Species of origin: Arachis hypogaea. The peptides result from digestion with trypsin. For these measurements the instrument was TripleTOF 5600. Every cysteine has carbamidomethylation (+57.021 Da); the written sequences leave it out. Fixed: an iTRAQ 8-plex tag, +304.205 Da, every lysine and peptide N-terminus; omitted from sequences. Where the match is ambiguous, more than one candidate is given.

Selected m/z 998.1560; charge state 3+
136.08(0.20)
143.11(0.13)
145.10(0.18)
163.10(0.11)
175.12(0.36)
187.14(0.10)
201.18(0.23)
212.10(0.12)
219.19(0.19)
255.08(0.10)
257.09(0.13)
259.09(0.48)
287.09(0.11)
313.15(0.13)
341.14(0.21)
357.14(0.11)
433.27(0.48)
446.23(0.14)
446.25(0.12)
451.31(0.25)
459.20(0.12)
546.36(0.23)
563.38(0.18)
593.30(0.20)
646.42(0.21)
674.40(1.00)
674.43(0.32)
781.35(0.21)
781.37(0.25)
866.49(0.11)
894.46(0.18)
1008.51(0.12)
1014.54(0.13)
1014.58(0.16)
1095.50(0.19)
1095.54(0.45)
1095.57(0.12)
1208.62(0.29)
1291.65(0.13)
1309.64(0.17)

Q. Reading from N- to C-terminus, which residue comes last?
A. R, arginine.

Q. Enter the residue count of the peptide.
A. Length: 24 residues.

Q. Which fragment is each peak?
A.
ion	m/z
y1+	175.12
y4+	446.23
y5+	593.30
y7+	781.37
y8+	894.46
y9+	1008.51
y10+	1095.54
y11+	1208.62
y12+	1309.64
b1+	433.27
b2+	546.36
b3+	674.40
b6+	1014.54
b8+	1291.65
a3+	646.42
internal PN	212.10
internal PNE	341.14
immonium Y	136.08

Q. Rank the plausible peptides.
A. QLQPNEYNSGTFTLSNLGMFGVDR
Assignment confidence: confident, 99%

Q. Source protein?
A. Dihydrolipoamide acetyltransferase component of pyruvate dehydrogenase complex (DS421_19g671500, A0A6B9VDK1), residues 381 to 404 (other genes whose proteins hold it: 2).

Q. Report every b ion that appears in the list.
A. b1, b2, b3, b6 and b8.